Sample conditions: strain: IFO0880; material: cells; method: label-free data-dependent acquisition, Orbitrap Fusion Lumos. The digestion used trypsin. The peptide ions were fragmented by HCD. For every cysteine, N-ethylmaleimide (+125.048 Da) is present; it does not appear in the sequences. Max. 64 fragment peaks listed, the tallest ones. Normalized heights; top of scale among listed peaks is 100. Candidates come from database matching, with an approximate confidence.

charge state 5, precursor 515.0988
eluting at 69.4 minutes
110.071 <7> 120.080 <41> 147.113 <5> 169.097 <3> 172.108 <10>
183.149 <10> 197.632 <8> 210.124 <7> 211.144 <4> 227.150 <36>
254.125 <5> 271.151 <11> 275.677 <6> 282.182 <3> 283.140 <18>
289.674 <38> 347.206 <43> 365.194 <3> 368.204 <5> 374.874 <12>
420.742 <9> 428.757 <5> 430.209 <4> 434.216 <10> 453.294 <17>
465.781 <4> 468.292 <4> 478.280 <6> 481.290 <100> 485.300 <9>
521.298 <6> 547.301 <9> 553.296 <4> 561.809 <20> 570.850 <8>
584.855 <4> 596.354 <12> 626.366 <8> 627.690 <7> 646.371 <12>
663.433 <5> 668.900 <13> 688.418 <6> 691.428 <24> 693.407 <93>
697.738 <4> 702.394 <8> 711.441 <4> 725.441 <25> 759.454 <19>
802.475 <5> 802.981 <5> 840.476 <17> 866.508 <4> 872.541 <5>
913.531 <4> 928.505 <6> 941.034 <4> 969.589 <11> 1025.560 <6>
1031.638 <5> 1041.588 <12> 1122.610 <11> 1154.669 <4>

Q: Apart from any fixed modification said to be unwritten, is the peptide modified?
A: No modifications to list.

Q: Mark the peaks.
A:
110.071 Imm-H
120.080 Imm-F
147.113 y1
169.097 int PA
183.149 int PI-CO
211.144 int PI
254.125 b2-NH3
271.151 b2
282.182 int PAL
283.140 int PGQ
289.674 b5²⁺
347.206 y7²⁺
365.194 int NLH
368.204 b3
374.874 y11³⁺
420.742 y8²⁺
430.209 int PGQF
434.216 int PGAHA
453.294 a4
468.292 y4
478.280 int INLH
481.290 b4
547.301 int PGAHAI
553.296 y11-NH3²⁺
561.809 y11²⁺
584.855 b10²⁺
596.354 y6
627.690 y18³⁺
663.433 a6
668.900 b12²⁺
688.418 int PIINLH
691.428 b6
693.407 y7
697.738 y20³⁺
702.394 y14²⁺
725.441 b13²⁺
802.475 b15²⁺
802.981 b15²⁺ isotope
840.476 y8
866.508 b16²⁺
941.034 y18²⁺
1025.560 y10
1031.638 b9
1122.610 y11

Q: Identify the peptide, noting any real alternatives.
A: NRPIPIINLHPALPGQFPGAHAIK - 99%

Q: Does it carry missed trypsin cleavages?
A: No.